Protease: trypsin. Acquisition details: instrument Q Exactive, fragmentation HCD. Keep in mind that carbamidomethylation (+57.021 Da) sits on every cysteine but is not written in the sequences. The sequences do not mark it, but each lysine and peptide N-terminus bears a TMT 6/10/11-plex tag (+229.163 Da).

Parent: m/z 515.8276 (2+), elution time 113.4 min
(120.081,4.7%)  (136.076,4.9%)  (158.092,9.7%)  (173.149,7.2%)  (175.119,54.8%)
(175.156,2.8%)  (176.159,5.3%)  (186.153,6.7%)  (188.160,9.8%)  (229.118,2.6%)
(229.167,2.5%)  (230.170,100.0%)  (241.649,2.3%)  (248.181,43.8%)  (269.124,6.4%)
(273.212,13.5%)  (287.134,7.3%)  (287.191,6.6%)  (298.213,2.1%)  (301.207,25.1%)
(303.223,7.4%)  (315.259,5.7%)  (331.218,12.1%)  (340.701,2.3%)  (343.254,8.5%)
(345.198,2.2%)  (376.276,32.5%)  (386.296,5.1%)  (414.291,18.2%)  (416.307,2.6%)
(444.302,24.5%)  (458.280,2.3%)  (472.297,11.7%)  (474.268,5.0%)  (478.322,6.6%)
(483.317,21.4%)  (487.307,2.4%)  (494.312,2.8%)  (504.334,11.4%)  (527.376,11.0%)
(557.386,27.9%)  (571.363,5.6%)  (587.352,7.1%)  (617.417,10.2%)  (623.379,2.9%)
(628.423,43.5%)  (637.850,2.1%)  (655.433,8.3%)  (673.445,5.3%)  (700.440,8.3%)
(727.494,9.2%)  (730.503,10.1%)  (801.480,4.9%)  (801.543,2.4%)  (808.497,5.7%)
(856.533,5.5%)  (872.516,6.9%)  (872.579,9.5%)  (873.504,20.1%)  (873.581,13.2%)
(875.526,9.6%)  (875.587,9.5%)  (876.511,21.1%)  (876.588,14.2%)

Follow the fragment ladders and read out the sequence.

In neutral form, the 2+ precursor at m/z 515.8276 has a mass of 1029.641 Da.

y series (read from the C-terminus; start 19.018, water plus a proton):
y1 175.119: +156.101 = R
y ion 474.268: +299.149 = a gap (could be L/I + W, in either order)
y ion 587.352: +113.084 = L/I
y ion 700.440: +113.088 = L/I
MH+ - last y ion: 330.21 = T with the terminal +229.16

The b-ion series, read from the N-terminus, with a start of 1.007 (one proton):
b1 331.218: +330.211 = T with the terminal +229.16
b2 444.302: +113.084 = L/I
b3 557.386: +113.084 = L/I
b4 628.423: +71.037 = A
b5 727.494: +99.071 = V
b6 856.533: +129.039 = E
Last b -> MH+ - H2O (whole peptide): 156.10 = R

The matched peptide is TILAVER, calculated mass 1029.639 Da. Telling L from I takes more than these masses.

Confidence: 0.99
Peaks accounted for: y1-NH3 158.092; y1 175.119; cleaved tag 230.170; y2-NH3 287.134; internal ILA 298.213; a1 303.223; b1 331.218; a2 416.307; b2 444.302; y4 474.268; b3 557.386; y5 587.352; b4 628.423; y6 700.440; b5 727.494; b6 856.533